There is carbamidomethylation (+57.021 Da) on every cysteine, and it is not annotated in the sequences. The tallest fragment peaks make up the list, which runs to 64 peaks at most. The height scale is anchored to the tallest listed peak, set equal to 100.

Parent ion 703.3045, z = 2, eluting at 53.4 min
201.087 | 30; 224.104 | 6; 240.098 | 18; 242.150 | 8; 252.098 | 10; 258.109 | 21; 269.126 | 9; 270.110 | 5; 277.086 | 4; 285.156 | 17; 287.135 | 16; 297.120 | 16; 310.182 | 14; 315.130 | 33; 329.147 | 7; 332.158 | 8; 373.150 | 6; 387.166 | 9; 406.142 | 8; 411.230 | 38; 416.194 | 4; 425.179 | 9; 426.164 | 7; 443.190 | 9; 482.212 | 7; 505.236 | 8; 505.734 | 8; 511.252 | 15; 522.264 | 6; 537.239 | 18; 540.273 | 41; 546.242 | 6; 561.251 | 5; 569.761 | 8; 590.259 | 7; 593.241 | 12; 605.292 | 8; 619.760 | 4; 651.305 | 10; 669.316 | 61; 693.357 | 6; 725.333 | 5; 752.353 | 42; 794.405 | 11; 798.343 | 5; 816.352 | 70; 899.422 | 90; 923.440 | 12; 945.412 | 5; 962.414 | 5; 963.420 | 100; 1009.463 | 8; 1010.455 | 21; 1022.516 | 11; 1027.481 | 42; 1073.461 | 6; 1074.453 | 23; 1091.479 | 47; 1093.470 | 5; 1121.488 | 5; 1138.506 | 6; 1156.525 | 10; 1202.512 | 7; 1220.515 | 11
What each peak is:
mz,ion
310.182,y2
411.230,y3
540.273,y4
669.316,y5
816.352,y6
963.420,y7
482.212,y7²⁺
1091.479,y8
546.242,y8²⁺
1220.515,y9
315.130,b4
443.190,b5
590.259,b6
522.264,y4-H2O
651.305,y5-H2O
752.353,y6-CH4SO
798.343,y6-H2O
899.422,y7-CH4SO
945.412,y7-H2O
1027.481,y8-CH4SO
1073.461,y8-H2O
1074.453,y8-NH3
537.239,y8-H2O²⁺
1156.525,y9-CH4SO
1202.512,y9-H2O
297.120,b4-H2O
425.179,b5-H2O
426.164,b5-NH3
287.135,a4
201.087,internal AE
240.098,internal EQ-H2O
258.109,internal EQ
277.086,internal M[Oxidation]E
329.147,internal AEQ
Possible peptides:
1. GGAEQFM[Oxidation]EETER[Label:13C(6)] (confidence 99%)
PTMs: oxidation on M7 and a heavy SILAC label on R12
Precursor mass error: +1.5 ppm
Backbone bonds with an ion: 8 of 11
Protein: T-complex protein 1 subunit eta (CCT7, Q99832)
Residues: 376-387
Protein's organism: Homo sapiens
Precursor neutral mass: 1404.594 Da
Order not fixed by the main ion series: G1-A3, E11-R12

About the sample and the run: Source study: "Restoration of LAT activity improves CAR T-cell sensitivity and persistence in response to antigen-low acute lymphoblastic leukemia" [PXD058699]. Organism: Homo sapiens. Proteolytic enzyme: trypsin. The fragmentation method was HCD, and the measurements were made on Q Exactive HF-X.